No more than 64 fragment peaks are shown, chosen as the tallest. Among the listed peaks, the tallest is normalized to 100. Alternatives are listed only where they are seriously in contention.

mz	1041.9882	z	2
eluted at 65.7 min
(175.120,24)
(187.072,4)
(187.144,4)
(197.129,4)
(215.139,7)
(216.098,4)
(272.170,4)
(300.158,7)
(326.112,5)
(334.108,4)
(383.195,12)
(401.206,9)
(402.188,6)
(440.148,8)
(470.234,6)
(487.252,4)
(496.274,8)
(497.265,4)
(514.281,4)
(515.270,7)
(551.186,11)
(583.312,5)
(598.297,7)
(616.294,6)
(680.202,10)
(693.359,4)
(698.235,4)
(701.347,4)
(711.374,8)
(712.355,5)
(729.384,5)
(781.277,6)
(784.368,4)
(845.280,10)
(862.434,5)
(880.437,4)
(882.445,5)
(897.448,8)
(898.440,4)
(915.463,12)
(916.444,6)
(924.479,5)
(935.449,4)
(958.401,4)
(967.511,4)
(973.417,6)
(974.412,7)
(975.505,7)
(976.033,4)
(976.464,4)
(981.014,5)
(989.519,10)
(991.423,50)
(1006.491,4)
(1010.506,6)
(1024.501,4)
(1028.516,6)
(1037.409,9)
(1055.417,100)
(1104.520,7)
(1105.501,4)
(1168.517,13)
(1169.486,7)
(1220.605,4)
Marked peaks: y1 +R at 175.120, y2 +C[+47.9847] at 326.112, y3 +N at 440.148, y5 +EE at 698.235, y6 +M[+15.9949] at 845.280, y8 +PL at 1055.417, y9 +I at 1168.517, b2 +GE at 187.072, b3 +I at 300.158, b4 +T at 401.206, b5 +L at 514.281, b7 +SQ at 729.384, b8 +W at 915.463, y4-H2O at 551.186, y6-CH4SO at 781.277, y8-CH4SO at 991.423, y8-H2O at 1037.409, b4-H2O at 383.195, b5-H2O at 496.274, b6-H2O at 583.312, b7-H2O at 711.374, b7-NH3 at 712.355, b8-H2O at 897.448, b8-NH3 at 898.440, internal-IT-CO at 187.144, internal-IT-H2O at 197.129, internal-IT at 215.139, internal-SQ at 216.098
Leading candidate: GEITLSQWIPLM[+15.9949]EENC[+47.9847]R (90%)
PTMs: oxidation on M12 and trioxidation on C16; Matched intensity: 65%; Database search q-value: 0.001; Protein: Bifunctional epoxide hydrolase 2 (EPHX2, P34913); Location: 56-72; Protein's organism: Homo sapiens; Measured neutral mass: 2081.962 Da; Residues the ladder does not order: G1-E2, S6-Q7, P10-L11

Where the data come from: organism=Homo sapiens. Recorded for this sample: material: kidney biopsy, formalin-fixed paraffin-embedded; clinical group: focal segmental glomerulosclerosis (children). Proteins were proteolysed with trypsin. Fragmentation: HCD; instrument: Q Exactive HF.